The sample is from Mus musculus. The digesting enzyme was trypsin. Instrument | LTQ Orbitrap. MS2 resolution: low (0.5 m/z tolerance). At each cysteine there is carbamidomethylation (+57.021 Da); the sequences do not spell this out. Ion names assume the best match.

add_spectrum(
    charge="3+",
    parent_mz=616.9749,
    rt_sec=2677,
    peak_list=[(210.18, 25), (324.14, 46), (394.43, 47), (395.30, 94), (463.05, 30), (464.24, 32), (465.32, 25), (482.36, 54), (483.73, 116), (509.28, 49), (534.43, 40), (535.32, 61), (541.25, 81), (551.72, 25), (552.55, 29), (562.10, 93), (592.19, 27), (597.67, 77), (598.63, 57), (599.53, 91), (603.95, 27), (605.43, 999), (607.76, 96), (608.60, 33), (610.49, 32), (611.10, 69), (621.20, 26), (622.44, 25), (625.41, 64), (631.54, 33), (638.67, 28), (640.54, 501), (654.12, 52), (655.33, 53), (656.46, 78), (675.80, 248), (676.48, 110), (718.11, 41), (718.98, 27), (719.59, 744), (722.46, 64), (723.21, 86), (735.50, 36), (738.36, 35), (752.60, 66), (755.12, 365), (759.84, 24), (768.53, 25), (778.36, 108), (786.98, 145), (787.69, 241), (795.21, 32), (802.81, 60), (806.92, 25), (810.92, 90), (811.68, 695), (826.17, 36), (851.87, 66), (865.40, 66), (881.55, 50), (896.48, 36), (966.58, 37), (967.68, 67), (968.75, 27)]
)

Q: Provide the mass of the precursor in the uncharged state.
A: 1847.903 Da, obtained as 3 × (m/z − 1.00728).

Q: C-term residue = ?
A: Arginine (R)

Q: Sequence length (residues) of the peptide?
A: Peptide length = 16 residues.

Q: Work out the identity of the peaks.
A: {"y4+": 625.41, "y5+": 738.36, "y7+": 966.58, "y7++": 483.73, "y8++": 541.25, "y10++": 640.54, "y11++": 675.80, "y12++": 719.59, "y13++": 755.12, "y14++": 811.68, "b8+": 768.53, "b4-NH3+ or y9+++": 395.30}

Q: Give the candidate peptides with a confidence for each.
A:
1) QVLASAPTDNNLCHFR(+6.02) (99%)

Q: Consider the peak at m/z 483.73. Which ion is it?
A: The identity of the m/z 483.73 peak is y7++: the last 7 residues (NNLCHFR), charge 2+.